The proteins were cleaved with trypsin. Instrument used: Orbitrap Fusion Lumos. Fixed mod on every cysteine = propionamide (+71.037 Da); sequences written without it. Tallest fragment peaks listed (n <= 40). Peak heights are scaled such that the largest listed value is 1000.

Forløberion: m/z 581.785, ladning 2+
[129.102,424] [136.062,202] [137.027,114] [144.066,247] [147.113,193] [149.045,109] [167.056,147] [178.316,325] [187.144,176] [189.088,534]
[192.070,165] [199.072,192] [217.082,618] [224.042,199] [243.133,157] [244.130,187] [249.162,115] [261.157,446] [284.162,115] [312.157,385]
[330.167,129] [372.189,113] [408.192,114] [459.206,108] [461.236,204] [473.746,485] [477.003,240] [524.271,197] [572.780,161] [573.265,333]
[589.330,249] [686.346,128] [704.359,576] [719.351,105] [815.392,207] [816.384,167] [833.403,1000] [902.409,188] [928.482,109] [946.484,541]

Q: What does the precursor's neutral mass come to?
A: Result 1161.555 Da; calc: (m/z − 1.00728) × 2.

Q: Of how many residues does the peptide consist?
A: Peptide length = 10 residues.

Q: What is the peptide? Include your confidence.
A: DTLEDKAENK [99%]

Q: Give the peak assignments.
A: 147.113 y1+; 261.157 y2+; 461.236 y4+; 589.330 y5+; 704.359 y6+; 833.403 y7+; 946.484 y8+; 473.746 y8++; 524.271 y9++; 217.082 b2+; 330.167 b3+; 459.206 b4+; 902.409 b8+; 129.102 y1-H2O+; 244.130 y2-NH3+; 372.189 y3-H2O+; 686.346 y6-H2O+; 815.392 y7-H2O+; 816.384 y7-NH3+; 928.482 y8-H2O+; 199.072 b2-H2O+; 312.157 b3-H2O+; 189.088 a2+; 572.780 prec-H2O++; 573.265 prec-NH3++; 243.133 int. LE

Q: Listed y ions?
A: y1, y2, y4, y5, y6, y7, y8 and y9.

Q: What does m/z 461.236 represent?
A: m/z 461.236 is assigned as y4+, that is, the last 4 residues (AENK), charge 1+.

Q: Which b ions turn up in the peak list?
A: b2, b3, b4 and b8.